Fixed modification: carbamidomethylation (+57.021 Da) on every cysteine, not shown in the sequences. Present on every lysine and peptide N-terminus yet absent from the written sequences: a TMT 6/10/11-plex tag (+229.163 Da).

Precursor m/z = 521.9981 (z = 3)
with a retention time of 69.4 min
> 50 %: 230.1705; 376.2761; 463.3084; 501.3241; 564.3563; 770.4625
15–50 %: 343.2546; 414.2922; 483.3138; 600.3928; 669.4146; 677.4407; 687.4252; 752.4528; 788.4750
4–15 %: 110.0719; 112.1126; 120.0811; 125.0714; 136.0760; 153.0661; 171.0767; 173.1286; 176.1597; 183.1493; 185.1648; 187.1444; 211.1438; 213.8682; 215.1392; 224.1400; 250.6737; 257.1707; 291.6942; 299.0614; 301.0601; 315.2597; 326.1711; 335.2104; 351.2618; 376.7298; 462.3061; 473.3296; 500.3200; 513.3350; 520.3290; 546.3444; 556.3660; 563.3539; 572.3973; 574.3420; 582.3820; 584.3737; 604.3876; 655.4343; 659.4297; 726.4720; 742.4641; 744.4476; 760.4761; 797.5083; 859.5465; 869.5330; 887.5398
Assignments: 376.2761 (y1 +K), 463.3084 (y2 +S), 564.3563 (y3 +T), 677.4407 (y4 +L), 343.2546 (b1 +L), 414.2922 (b2 +A), 501.3241 (b3 +S), 600.3928 (b4 +V), 687.4252 (b5 +S), 788.4750 (b6 +T), 887.5398 (b7 +V), 546.3444 (y3-H2O), 659.4297 (y4-H2O), 859.5465 (y6-H2O), 483.3138 (b3-H2O), 582.3820 (b4-H2O), 669.4146 (b5-H2O), 770.4625 (b6-H2O), 869.5330 (b7-H2O), 315.2597 (a1), 473.3296 (a3), 572.3973 (a4), 760.4761 (a6), 187.1444 (internal LT-CO), 215.1392 (internal LT), 230.1705 (intact tag)
Peptide call: LASVSTVLTSK, 50% / IASVSTVLTSK, 50%

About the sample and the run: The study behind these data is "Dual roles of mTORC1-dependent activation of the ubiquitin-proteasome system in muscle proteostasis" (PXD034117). The analysed material came from Mus musculus. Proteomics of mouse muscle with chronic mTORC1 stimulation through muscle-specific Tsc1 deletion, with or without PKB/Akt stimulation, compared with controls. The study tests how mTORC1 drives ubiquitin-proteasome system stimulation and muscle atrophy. Experimental condition: material: skeletal muscle. Peptides were produced with trypsin as the protease. Tandem mass spectra were obtained on Q Exactive HF.